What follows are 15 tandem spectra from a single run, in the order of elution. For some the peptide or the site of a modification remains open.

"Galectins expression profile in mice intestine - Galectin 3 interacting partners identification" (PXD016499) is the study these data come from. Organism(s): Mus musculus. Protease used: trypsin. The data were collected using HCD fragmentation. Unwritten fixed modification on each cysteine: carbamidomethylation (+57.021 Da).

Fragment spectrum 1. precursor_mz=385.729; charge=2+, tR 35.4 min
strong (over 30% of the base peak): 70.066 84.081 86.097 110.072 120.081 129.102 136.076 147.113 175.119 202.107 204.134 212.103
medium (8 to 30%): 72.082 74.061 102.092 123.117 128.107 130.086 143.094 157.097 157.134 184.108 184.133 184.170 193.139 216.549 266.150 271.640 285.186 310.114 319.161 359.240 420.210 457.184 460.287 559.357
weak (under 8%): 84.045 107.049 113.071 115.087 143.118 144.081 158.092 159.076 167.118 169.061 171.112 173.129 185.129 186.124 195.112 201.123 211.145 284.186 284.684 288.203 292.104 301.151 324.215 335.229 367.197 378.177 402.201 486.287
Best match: (+26.02)-ANVTAIR
Chance of being right: 0.85
Next best: none in contention
Interpreted peaks: [(70.066, "a1"), (72.082, "immonium V"), (74.061, "immonium T"), (86.097, "immonium L/I"), (158.092, "y1-NH3"), (175.119, "y1"), (184.108, "a2"), (212.103, "b2"), (288.203, "y2"), (359.240, "y3"), (460.287, "y4"), (559.357, "y5")]

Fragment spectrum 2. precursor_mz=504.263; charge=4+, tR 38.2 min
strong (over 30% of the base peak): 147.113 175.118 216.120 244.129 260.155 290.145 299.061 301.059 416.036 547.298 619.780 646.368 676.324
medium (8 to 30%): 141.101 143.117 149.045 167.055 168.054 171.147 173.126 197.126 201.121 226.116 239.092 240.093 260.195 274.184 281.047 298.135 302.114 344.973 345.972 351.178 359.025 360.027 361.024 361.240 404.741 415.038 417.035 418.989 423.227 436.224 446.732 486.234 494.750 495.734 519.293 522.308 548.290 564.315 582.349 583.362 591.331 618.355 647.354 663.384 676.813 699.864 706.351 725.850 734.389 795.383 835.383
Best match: (+26.02)-QGRPVVICDKEDTETIK
Chance of being right: 0.40
Next best: none in contention
Interpreted peaks: [(147.113, "y1"), (260.195, "y2"), (351.178, "b3-NH3"), (361.240, "y3"), (547.298, "b5-NH3"), (564.315, "b5"), (591.331, "y5"), (619.780, "y10²⁺"), (646.368, "b6-NH3"), (663.384, "b6"), (676.324, "y11²⁺"), (706.351, "y6"), (725.850, "y12²⁺"), (835.383, "y7")]

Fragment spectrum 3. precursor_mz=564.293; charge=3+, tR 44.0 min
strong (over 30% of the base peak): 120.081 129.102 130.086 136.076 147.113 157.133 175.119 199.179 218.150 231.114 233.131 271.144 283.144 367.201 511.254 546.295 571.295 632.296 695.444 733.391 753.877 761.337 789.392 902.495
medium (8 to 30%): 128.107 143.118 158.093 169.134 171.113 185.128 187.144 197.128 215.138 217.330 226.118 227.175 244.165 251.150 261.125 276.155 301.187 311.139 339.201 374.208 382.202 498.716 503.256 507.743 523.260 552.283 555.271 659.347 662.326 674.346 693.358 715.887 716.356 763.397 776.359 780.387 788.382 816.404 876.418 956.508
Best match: IASTLKDNDPPIAVAK, carrying a calcium ion in place of two protons (+37.947 Da) at an undetermined site
Chance of being right: 0.40
Next best: none in contention
Interpreted peaks: [(129.102, "y1-H2O"), (130.086, "y1-NH3"), (147.113, "y1"), (157.133, "a2"), (185.128, "b2"), (218.150, "y2"), (244.165, "a3"), (498.716, "b9²⁺"), (695.444, "y7"), (753.877, "y14²⁺"), (780.387, "y15-H2O²⁺"), (789.392, "y15²⁺")]

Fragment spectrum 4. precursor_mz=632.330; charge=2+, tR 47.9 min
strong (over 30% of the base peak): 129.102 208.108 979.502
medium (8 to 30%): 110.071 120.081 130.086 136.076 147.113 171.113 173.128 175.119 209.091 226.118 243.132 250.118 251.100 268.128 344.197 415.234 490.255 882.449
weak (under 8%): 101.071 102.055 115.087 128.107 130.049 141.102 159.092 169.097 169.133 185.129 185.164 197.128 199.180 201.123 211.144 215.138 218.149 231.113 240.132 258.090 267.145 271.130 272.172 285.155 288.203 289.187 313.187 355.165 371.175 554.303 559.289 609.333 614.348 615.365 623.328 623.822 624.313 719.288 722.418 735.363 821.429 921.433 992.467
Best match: (+42.01)-NKPCITYGLR
Chance of being right: 0.90
Next best: none in contention
Interpreted peaks: [(136.076, "immonium Y"), (175.119, "y1"), (267.145, "b2-H2O"), (268.128, "b2-NH3"), (285.155, "b2"), (288.203, "y2"), (371.175, "int(PCI)"), (490.255, "y8²⁺"), (554.303, "y9²⁺"), (609.333, "y5"), (623.328, "prec-H2O²⁺"), (623.822, "prec-NH3²⁺"), (722.418, "y6"), (882.449, "y7"), (979.502, "y8")]

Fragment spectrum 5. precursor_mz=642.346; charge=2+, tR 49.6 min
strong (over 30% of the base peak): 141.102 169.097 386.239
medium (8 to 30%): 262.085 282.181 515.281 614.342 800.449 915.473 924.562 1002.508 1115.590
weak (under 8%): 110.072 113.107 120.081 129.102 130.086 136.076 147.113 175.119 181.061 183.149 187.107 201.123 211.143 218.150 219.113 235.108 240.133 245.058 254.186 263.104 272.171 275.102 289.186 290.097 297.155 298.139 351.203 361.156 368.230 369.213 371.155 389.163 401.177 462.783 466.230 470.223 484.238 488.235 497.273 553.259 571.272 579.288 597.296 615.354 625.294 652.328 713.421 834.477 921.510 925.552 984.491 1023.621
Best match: (+26.02)-AAISDSVVEPAAK
Chance of being right: 0.90
Next best: none in contention
Interpreted peaks: [(129.102, "y1-H2O"), (130.086, "y1-NH3"), (141.102, "a2"), (147.113, "y1"), (169.097, "b2"), (187.107, "int(SV)"), (201.123, "y2-NH3"), (218.150, "y2"), (240.133, "int(PAA)"), (254.186, "a3"), (282.181, "b3"), (289.186, "y3"), (290.097, "int(SDS)"), (298.139, "int(EPA)"), (351.203, "b4-H2O"), (368.230, "y4-H2O"), (369.213, "b4"), (386.239, "y4"), (466.230, "b5-H2O"), (484.238, "b5"), (497.273, "y5-H2O"), (515.281, "y5"), (553.259, "b6-H2O"), (571.272, "b6"), (652.328, "b7-H2O"), (713.421, "y7"), (800.449, "y8"), (915.473, "y9"), (984.491, "y10-H2O"), (1002.508, "y10"), (1115.590, "y11")]

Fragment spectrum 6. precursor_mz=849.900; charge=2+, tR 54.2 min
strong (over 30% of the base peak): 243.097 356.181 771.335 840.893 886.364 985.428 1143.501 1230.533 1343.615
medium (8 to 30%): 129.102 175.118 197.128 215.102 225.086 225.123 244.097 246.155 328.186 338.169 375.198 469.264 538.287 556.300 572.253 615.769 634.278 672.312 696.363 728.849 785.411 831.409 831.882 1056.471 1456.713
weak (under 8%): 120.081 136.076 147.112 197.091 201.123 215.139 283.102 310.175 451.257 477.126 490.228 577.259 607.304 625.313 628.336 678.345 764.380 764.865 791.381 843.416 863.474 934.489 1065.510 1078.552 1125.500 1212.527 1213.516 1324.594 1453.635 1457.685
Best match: (+42.01)-EALLSSAVDHGSDEAR
Chance of being right: 0.75
Next best: none in contention
Interpreted peaks: [(175.118, "y1"), (201.123, "int(LS)"), (215.102, "a2"), (225.086, "b2-H2O"), (243.097, "b2"), (246.155, "y2"), (328.186, "a3"), (338.169, "b3-H2O"), (356.181, "b3"), (375.198, "y3"), (451.257, "b4-H2O"), (469.264, "b4"), (490.228, "y4"), (538.287, "b5-H2O"), (556.300, "b5"), (572.253, "y11²⁺"), (577.259, "y5"), (615.769, "y12²⁺"), (625.313, "b6-H2O"), (634.278, "y6"), (672.312, "y13²⁺"), (728.849, "y14²⁺"), (771.335, "y7"), (840.893, "prec-H2O²⁺"), (886.364, "y8"), (985.428, "y9"), (1056.471, "y10"), (1065.510, "b10"), (1125.500, "y11-H2O"), (1143.501, "y11"), (1212.527, "y12-H2O"), (1213.516, "y12-NH3"), (1230.533, "y12"), (1324.594, "b13"), (1343.615, "y13"), (1453.635, "b14"), (1456.713, "y14")]

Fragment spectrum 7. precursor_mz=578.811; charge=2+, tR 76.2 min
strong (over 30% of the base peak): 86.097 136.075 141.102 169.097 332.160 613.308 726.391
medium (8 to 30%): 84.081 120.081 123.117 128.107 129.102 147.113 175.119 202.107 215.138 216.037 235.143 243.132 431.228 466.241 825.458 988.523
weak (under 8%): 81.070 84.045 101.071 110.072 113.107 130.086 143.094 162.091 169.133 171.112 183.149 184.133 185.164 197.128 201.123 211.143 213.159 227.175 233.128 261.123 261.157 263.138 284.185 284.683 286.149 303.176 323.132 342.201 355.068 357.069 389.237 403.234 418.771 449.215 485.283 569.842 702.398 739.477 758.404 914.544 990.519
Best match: (+26.02)-AAYVLFYQR
Chance of being right: 0.85
Next best: none in contention
Interpreted peaks: [(84.045, "immonium Q-NH3"), (86.097, "immonium L/I"), (101.071, "immonium Q"), (120.081, "immonium F"), (136.075, "immonium Y"), (141.102, "a2"), (169.097, "b2"), (175.119, "y1"), (185.164, "int(VL-CO)"), (213.159, "int(VL)"), (235.143, "int(YV-CO)"), (261.157, "int(LF)"), (263.138, "int(YV)"), (286.149, "y2-NH3"), (303.176, "y2"), (332.160, "b3"), (403.234, "a4"), (431.228, "b4"), (449.215, "y3-NH3"), (466.241, "y3"), (613.308, "y4"), (726.391, "y5"), (825.458, "y6"), (988.523, "y7")]

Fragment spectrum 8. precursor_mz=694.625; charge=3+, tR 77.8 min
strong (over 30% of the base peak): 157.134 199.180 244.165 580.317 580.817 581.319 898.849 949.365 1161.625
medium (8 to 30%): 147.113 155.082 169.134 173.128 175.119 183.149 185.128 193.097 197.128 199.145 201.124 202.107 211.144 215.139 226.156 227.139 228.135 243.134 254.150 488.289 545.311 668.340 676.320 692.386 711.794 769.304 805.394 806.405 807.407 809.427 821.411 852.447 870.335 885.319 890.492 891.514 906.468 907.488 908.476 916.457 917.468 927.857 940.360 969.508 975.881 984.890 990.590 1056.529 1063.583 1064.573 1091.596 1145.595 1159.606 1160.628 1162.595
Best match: LATGSDDNCAAFFEGPPFK and a calcium ion in place of two protons (+37.947 Da), position not fixed by the fragments
Chance of being right: 0.70
Next best: LATGSDDNCAAFFEGPFPK + a calcium ion in place of two protons (+37.947 Da) (site open), probability 0.20
The peaks leave doubt about the order of one residue pair.
Interpreted peaks under the best match: [(147.113, "y1"), (157.134, "a2"), (185.128, "b2"), (488.289, "y4"), (545.311, "y5"), (769.304, "y13²⁺"), (821.411, "y7"), (870.335, "y15²⁺"), (898.849, "y16²⁺"), (940.360, "y17-H2O²⁺"), (949.365, "y17²⁺"), (975.881, "y18-H2O²⁺"), (984.890, "y18²⁺")]

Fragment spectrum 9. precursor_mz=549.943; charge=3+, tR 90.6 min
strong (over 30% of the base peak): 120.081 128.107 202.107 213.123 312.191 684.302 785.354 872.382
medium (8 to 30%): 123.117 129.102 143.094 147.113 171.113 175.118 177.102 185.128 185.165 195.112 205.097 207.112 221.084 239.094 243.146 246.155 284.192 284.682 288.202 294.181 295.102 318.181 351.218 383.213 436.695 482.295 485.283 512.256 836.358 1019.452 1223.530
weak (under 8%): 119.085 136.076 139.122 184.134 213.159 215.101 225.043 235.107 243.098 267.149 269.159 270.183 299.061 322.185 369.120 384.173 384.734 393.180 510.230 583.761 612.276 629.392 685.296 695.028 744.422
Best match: (+42.01)-LGVLGFFSTGDEHAR
Chance of being right: 0.85
Next best: none in contention
Interpreted peaks: [(120.081, "immonium F"), (128.107, "a1"), (171.113, "int(LG)"), (175.118, "y1"), (177.102, "int(GF-CO)"), (185.128, "a2"), (185.165, "int(VL-CO)"), (195.112, "b2-H2O"), (205.097, "int(GF)"), (207.112, "int(FS-CO)"), (213.123, "b2"), (213.159, "int(VL)"), (235.107, "int(FS)"), (246.155, "y2"), (270.183, "int(GVL)"), (294.181, "b3-H2O"), (312.191, "b3"), (318.181, "int(LGF)"), (383.213, "y3"), (384.173, "y7-H2O²⁺"), (393.180, "y7²⁺"), (436.695, "y8²⁺"), (482.295, "b5"), (510.230, "y9²⁺"), (512.256, "y4"), (583.761, "y10²⁺"), (612.276, "y11²⁺"), (684.302, "y6"), (785.354, "y7"), (872.382, "y8"), (1019.452, "y9"), (1223.530, "y11")]

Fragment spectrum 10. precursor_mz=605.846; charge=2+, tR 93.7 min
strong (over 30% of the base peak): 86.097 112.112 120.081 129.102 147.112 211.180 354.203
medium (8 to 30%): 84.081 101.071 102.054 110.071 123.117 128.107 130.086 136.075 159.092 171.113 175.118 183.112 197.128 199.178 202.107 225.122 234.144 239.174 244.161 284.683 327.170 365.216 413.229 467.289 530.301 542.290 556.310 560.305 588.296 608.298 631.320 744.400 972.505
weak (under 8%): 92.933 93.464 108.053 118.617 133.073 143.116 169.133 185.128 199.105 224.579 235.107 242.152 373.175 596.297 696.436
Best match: (+26.02)-VLDLLHEAFK
Chance of being right: 0.50
Next best: none in contention
Interpreted peaks: [(84.081, "immonium K-NH3"), (86.097, "immonium L/I"), (102.054, "immonium E"), (110.071, "immonium H"), (120.081, "immonium F"), (129.102, "y1-H2O"), (130.086, "y1-NH3"), (147.112, "y1"), (211.180, "a2"), (239.174, "b2"), (354.203, "b3"), (365.216, "y3"), (467.289, "b4"), (631.320, "y5"), (744.400, "y6"), (972.505, "y8")]

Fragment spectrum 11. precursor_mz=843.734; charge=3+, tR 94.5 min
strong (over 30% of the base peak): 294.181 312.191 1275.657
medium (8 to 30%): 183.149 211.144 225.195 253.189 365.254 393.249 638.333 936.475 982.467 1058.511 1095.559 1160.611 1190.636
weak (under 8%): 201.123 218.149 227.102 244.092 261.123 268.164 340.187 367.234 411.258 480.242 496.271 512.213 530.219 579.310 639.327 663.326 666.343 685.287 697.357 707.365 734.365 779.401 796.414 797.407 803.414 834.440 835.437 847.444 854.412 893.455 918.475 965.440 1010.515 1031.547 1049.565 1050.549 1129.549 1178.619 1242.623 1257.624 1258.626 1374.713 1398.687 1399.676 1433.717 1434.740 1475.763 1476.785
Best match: unidentified

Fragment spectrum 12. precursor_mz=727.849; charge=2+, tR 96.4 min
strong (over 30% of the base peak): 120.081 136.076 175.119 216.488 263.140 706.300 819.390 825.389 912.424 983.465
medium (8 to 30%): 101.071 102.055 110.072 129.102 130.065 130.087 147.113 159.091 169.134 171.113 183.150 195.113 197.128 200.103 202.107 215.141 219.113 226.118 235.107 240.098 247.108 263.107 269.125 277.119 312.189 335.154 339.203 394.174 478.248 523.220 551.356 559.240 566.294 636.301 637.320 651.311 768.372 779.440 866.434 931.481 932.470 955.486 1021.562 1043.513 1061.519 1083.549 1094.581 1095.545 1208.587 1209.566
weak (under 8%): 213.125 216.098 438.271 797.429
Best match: (+42.01)-GFFELLFSHCR
Chance of being right: 0.85
Next best: none in contention
Interpreted peaks: [(102.055, "immonium E"), (110.072, "immonium H"), (120.081, "immonium F"), (175.119, "y1"), (219.113, "a2"), (247.108, "b2"), (335.154, "y2"), (394.174, "b3"), (523.220, "b4"), (559.240, "y4"), (636.301, "b5"), (706.300, "y5"), (819.390, "y6"), (932.470, "y7"), (1043.513, "y8-H2O"), (1061.519, "y8"), (1208.587, "y9")]

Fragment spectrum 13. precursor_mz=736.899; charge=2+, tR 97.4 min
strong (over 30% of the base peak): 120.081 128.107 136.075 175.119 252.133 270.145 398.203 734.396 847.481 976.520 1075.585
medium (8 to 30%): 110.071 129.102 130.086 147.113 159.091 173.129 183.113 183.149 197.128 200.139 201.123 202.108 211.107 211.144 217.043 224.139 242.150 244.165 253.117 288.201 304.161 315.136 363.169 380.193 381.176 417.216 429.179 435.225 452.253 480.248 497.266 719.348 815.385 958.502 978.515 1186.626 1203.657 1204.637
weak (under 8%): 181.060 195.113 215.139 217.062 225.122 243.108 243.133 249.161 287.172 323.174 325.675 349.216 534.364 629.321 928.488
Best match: (+42.01)-LNQVELPYWLR
Chance of being right: 0.40
Next best: none in contention
Interpreted peaks: [(128.107, "a1"), (136.075, "immonium Y"), (159.091, "immonium W"), (175.119, "y1"), (183.149, "int(LP-CO)"), (211.144, "int(LP)"), (215.139, "int(EL-CO)"), (225.122, "int(EL-H2O)"), (242.150, "a2"), (243.108, "int(NQ)"), (243.133, "int(EL)"), (252.133, "b2-H2O"), (253.117, "b2-NH3"), (270.145, "b2"), (288.201, "y2"), (380.193, "b3-H2O"), (381.176, "b3-NH3"), (398.203, "b3"), (480.248, "b4-NH3"), (497.266, "b4"), (734.396, "y5"), (847.481, "y6"), (958.502, "y7-H2O"), (976.520, "y7"), (1075.585, "y8"), (1186.626, "y9-NH3"), (1203.657, "y9")]

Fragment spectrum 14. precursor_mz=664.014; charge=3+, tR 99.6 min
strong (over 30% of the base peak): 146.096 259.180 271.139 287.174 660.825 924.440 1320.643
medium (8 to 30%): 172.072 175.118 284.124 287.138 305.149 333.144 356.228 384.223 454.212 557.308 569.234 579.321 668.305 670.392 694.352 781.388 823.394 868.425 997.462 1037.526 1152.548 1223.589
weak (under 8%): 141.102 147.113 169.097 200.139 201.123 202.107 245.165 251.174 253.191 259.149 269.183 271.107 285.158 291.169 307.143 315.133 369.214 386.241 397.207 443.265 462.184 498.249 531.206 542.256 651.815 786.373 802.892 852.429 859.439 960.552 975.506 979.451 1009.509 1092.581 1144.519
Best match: (+26.02)-LFVGNLPADITEDEFKR
Chance of being right: 0.85
Next best: none in contention
Interpreted peaks: [(141.102, "int(PA-CO)"), (169.097, "int(PA)"), (172.072, "int(GN)"), (175.118, "y1"), (259.180, "a2"), (271.139, "int(VGN)"), (284.124, "int(PAD)"), (285.158, "int(GNL)"), (287.174, "b2"), (384.223, "int(VGNL)"), (386.241, "b3"), (397.207, "int(LPAD)"), (443.265, "b4"), (454.212, "y7-NH3²⁺"), (557.308, "b5"), (579.321, "y4"), (651.815, "y11-H2O²⁺"), (660.825, "y11²⁺"), (670.392, "b6"), (694.352, "y5"), (802.892, "y14²⁺"), (823.394, "y6"), (852.429, "y15²⁺"), (924.440, "y7"), (1037.526, "y8"), (1152.548, "y9"), (1223.589, "y10"), (1320.643, "y11")]

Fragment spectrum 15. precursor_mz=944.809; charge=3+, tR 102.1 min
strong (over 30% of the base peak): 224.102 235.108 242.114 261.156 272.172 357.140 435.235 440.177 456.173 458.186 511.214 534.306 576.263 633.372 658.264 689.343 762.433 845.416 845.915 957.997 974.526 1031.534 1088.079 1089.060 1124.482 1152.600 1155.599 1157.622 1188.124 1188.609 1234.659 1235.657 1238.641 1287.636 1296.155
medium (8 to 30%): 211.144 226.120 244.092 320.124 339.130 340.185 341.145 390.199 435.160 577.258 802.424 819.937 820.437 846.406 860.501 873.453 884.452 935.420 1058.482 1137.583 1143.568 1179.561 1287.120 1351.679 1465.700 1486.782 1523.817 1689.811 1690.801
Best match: (+42.01)-AQDTAELFFEDVRLPANALLGEENK
Chance of being right: 0.30
Next best: none in contention
Interpreted peaks: [(211.144, "int(LP)"), (224.102, "b2-H2O"), (242.114, "b2"), (244.092, "int(QD)"), (261.156, "y2"), (339.130, "b3-H2O"), (357.140, "b3"), (390.199, "y3"), (440.177, "b4-H2O"), (458.186, "b4"), (511.214, "b5-H2O"), (576.263, "y5"), (658.264, "b6"), (689.343, "y6"), (762.433, "y14²⁺"), (802.424, "y7"), (819.937, "y15²⁺"), (820.437, "y15²⁺+i"), (873.453, "y8"), (884.452, "y16²⁺"), (957.997, "y17²⁺"), (1031.534, "y18²⁺"), (1088.079, "y19²⁺"), (1137.583, "y11-H2O"), (1152.600, "y20²⁺"), (1155.599, "y11"), (1188.124, "y21²⁺"), (1238.641, "y22²⁺"), (1287.636, "y23-NH3²⁺"), (1296.155, "y23²⁺"), (1351.679, "y24-NH3²⁺")]